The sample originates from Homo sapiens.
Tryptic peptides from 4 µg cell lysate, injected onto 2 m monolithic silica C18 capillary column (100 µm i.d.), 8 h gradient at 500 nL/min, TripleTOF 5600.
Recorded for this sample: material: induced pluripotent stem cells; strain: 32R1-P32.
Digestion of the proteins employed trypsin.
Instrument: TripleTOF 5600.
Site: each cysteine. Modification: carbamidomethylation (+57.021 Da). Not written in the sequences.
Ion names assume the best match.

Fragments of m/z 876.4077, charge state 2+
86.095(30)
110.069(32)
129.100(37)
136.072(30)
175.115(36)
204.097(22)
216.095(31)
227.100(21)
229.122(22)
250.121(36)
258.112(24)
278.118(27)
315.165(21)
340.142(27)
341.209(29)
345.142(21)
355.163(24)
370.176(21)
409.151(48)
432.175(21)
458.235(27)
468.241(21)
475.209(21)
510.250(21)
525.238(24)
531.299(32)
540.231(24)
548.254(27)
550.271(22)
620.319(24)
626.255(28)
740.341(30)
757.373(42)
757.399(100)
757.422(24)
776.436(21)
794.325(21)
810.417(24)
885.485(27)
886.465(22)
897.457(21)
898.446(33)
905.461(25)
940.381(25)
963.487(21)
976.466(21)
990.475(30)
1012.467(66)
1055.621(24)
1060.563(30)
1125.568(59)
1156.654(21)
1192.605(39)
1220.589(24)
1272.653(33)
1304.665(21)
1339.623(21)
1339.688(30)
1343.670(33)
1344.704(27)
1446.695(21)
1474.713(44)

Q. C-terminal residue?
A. R, arginine.

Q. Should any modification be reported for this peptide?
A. None.

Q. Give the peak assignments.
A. 1012.467 = y9 | 1125.568 = y10 | 409.151 = b3 | 1474.713 = y13 | 175.115 = y1 | 250.121 = a2 | 1272.653 = y11 | 1343.670 = y12 | 740.341 = b6 | 86.095 = immonium L/I | 278.118 = b2 | 810.417 = y7 | 432.175 = int(DSQT) | 897.457 = y8

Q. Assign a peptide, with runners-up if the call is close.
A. NYMAFLDSQTATFSR 0.99

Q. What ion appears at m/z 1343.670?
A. The peak at m/z 1343.670 is assigned to y12, which represents the last 12 residues (AFLDSQTATFSR), charge 1+.

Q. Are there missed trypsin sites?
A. The peptide contains none.